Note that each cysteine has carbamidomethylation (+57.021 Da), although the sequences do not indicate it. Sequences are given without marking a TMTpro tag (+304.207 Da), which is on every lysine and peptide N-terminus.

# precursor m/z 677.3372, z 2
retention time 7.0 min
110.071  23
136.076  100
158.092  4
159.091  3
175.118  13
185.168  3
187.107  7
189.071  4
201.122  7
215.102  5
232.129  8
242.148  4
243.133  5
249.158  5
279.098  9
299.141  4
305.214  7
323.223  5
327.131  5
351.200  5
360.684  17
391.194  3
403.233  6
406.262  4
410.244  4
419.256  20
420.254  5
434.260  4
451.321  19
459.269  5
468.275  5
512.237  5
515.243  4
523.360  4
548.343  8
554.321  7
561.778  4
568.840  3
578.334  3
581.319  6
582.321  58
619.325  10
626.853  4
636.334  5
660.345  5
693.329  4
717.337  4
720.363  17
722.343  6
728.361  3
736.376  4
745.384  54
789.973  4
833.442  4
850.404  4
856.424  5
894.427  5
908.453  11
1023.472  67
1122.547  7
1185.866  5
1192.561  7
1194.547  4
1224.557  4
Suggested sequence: NYYYDVVN
Probability correct: 98%
PTMs: only the fixed ones; Molecular formula: C57[13C]7H89N11[15N]2O19; Error: +1.9 ppm; Matched intensity: 54%; Bonds covered: 6 of 7; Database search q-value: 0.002; Order not fixed by the main ion series: V7-N8
Peak assignments: 136.076 -> immonium Y | 215.102 -> y2-NH3 | 232.129 -> y2 | 279.098 -> internal YD | 305.214 -> cleaved tag | 419.256 -> b1 | 554.321 -> a2 | 582.321 -> b2 | 728.361 -> b3-NH3 | 745.384 -> b3 | 908.453 -> b4 | 1023.472 -> b5 | 1122.547 -> b6

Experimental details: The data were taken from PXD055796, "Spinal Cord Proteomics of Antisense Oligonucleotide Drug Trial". organism=Homo sapiens. Sample details: run type: fraction series; material: spinal cord tissue; extract: high-pH reversed-phase peptide fraction; fraction: 57. Digestion protease: trypsin. Note that the data were acquired on Orbitrap Astral with HCD fragmentation.